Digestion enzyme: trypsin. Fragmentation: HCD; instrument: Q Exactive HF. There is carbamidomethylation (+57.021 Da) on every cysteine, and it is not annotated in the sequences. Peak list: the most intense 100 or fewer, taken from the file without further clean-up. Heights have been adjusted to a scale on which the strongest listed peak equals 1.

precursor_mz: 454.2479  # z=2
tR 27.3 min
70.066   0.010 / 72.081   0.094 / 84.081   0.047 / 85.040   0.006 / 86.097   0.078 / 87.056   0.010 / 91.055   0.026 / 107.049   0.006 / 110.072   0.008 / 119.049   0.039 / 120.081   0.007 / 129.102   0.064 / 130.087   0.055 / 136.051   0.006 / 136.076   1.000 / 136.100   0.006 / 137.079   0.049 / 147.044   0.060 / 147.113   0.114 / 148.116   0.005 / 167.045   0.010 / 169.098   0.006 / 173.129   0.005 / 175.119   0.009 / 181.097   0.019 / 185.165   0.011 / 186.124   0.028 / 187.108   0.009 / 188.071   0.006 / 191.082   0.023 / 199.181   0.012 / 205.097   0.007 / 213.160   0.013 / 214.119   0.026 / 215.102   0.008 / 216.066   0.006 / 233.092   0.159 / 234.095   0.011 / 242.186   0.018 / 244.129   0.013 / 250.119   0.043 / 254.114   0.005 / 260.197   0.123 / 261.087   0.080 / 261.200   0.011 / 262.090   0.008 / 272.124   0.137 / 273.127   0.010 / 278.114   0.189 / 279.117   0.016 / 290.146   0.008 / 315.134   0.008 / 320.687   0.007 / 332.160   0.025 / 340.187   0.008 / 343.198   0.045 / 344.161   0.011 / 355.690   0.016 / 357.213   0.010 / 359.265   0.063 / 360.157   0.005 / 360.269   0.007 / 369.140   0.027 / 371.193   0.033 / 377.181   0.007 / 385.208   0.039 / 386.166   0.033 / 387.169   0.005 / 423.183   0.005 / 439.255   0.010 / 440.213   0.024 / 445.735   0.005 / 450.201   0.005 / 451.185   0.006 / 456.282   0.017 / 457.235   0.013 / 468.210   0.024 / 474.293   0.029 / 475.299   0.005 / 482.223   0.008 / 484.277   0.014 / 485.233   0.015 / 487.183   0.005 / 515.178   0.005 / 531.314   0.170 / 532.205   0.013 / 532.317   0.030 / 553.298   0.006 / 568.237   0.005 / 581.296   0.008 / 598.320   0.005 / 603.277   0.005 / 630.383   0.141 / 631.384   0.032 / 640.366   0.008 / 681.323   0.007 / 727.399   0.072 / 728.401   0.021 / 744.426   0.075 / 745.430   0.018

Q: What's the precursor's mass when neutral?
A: 906.481 Da. Working: subtract the proton mass 1.00728 from the m/z, then multiply by 2.

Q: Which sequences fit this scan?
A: YNVGDVLK
Confidence: 99%
Other possibilities: none

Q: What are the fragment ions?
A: 72.081 V immonium | 84.081 K-NH3 immonium | 86.097 L/I immonium | 87.056 N immonium | 129.102 y1-H2O | 130.087 y1-NH3 | 136.076 Y immonium | 137.079 Y immonium isotope | 147.113 y1 | 148.116 y1 isotope | 185.165 internal-VL-CO | 186.124 internal-NV-CO | 187.108 internal-DV-CO | 213.160 internal-VL | 214.119 internal-NV | 215.102 internal-DV | 242.186 y2-H2O | 250.119 a2 | 260.197 y2 | 261.087 b2-NH3 | 261.200 y2 isotope | 262.090 b2-NH3 isotope | 272.124 internal-VGD | 273.127 internal-VGD isotope | 278.114 b2 | 279.117 b2 isotope | 359.265 y3 | 360.157 b3-NH3 | 360.269 y3 isotope | 371.193 internal-VGDV | 377.181 b3 | 385.208 internal-GDVL | 386.166 internal-NVGD | 387.169 internal-NVGD isotope | 445.735 precursor-NH3++ | 456.282 y4-H2O | 474.293 y4 | 475.299 y4 isotope | 531.314 y5 | 532.205 b5-NH3 | 532.317 y5 isotope | 630.383 y6 | 631.384 y6 isotope | 727.399 y7-NH3 | 728.401 y7-NH3 isotope | 744.426 y7 | 745.430 y7 isotope

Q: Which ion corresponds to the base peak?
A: m/z 136.076 is Y immonium: the immonium ion of tyrosine.

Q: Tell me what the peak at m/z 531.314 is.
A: The peak at m/z 531.314 belongs to y5, i.e. the last 5 residues (GDVLK), charge 1+.

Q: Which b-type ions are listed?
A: b2 and b3.